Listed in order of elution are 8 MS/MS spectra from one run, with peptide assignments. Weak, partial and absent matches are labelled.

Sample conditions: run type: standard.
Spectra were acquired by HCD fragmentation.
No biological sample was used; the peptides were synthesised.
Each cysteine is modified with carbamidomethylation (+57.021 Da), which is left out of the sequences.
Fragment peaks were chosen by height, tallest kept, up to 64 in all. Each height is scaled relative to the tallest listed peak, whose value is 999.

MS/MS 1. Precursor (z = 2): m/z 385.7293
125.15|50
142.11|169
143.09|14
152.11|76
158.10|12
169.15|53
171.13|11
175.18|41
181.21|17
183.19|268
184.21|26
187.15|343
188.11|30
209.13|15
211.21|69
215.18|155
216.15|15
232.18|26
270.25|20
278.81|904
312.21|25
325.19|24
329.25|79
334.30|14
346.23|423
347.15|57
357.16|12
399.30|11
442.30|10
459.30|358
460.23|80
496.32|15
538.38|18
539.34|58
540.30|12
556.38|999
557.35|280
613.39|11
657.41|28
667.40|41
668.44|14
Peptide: LTPINGR
Match confidence: possible

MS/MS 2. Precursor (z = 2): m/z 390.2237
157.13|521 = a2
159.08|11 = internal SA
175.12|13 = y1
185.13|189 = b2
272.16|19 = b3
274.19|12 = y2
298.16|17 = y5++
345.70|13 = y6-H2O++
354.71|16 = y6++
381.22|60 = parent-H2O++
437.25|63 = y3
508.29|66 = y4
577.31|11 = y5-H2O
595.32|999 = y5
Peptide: AISAYVR
Match confidence: confident

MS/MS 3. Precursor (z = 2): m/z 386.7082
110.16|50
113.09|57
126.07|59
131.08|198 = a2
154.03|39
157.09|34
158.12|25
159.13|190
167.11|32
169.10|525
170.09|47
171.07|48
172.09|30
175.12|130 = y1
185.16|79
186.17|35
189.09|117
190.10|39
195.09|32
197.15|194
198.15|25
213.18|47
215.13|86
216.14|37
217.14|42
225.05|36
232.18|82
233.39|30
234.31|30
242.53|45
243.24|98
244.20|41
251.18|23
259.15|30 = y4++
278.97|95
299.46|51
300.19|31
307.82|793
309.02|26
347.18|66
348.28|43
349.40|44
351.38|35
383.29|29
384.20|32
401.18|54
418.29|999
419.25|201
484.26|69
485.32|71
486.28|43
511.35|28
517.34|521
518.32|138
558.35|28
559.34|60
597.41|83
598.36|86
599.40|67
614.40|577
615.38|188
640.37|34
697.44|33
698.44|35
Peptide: ASPVWGR
Match confidence: likely

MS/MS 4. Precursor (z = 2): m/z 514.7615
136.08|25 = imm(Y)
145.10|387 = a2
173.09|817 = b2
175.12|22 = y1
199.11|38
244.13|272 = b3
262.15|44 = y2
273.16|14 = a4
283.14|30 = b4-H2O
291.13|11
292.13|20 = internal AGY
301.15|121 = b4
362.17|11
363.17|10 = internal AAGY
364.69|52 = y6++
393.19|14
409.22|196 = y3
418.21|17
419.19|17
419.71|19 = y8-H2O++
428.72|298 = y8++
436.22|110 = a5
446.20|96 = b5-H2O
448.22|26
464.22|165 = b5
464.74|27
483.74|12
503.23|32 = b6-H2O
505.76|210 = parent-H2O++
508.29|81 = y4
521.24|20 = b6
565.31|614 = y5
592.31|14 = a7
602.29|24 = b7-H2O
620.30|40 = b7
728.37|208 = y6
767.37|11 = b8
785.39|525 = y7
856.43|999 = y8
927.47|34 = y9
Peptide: TAAGYGVFSR
Match confidence: confident

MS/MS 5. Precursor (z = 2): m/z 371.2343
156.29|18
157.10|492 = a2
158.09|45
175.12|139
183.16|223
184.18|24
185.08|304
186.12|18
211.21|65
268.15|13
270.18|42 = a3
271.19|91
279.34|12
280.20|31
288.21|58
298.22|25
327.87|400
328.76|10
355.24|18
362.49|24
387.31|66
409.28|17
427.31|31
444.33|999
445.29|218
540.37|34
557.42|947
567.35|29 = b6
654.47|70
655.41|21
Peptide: SPLGVLR
Match confidence: possible

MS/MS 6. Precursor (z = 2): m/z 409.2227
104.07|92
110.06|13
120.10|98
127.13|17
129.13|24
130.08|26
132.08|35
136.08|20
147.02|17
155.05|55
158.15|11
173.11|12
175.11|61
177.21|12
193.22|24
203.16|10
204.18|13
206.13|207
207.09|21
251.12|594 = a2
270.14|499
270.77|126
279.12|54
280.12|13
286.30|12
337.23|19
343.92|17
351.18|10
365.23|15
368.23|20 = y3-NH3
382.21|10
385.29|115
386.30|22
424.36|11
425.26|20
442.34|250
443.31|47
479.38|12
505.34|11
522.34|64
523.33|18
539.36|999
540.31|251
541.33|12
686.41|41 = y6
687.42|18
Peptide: MFPGPLR
Match confidence: possible

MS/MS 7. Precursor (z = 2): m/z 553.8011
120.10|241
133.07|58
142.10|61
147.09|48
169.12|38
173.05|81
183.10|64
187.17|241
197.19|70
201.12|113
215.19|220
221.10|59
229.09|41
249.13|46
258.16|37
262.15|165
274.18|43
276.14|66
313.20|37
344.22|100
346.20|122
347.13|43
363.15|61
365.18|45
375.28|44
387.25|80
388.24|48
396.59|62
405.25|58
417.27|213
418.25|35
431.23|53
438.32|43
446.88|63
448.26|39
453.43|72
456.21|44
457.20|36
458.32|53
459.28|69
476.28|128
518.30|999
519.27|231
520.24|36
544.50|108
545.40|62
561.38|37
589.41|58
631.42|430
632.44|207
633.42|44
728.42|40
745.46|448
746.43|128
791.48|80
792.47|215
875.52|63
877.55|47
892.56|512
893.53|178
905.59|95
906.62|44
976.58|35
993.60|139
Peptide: LTFNITAGNR
Match confidence: possible

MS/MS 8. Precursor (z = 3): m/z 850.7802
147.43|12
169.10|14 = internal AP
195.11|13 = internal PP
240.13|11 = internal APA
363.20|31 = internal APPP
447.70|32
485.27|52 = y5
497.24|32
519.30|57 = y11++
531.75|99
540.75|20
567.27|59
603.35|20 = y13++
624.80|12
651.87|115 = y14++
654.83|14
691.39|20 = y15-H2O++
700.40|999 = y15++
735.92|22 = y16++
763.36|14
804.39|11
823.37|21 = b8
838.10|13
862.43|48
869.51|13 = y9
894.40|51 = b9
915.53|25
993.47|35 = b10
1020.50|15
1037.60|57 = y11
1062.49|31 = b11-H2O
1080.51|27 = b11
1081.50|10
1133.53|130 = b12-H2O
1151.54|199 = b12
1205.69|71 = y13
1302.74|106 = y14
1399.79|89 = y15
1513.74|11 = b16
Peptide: MPPPEEAAAVSAPPPAPAGTLLPGPSK
Match confidence: probable